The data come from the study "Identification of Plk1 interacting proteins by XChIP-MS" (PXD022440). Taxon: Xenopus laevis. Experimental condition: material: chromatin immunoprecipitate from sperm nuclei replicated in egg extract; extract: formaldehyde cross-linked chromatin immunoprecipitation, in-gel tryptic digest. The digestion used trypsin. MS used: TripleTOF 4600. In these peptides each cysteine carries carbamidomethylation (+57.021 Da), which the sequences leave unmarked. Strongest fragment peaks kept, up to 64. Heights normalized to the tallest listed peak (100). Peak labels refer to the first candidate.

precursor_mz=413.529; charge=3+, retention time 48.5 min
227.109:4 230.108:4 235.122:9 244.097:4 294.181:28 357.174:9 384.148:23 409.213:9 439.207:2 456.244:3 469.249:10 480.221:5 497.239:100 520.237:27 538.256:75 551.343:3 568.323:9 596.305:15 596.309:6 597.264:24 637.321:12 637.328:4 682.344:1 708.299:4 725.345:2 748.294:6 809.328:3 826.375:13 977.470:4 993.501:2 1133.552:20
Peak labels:
ion	m/z
y2 +FK	294.181
y3 +D	409.213
y4 +E	538.256
y5 +V	637.321
y8 +QDL	993.501
y8++	497.239
y4-H2O	520.237
int QD	244.097
Possible identities: {"NMQDLVEDFK": 0.99}
PTMs: none; Elemental formula: C53H83N13O19S; Calculated mass: 1237.5649 Da; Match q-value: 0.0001; Neutral mass: 1237.565 Da; Residues whose order the peaks leave open: N1-M2, Q3-L5, F9-K10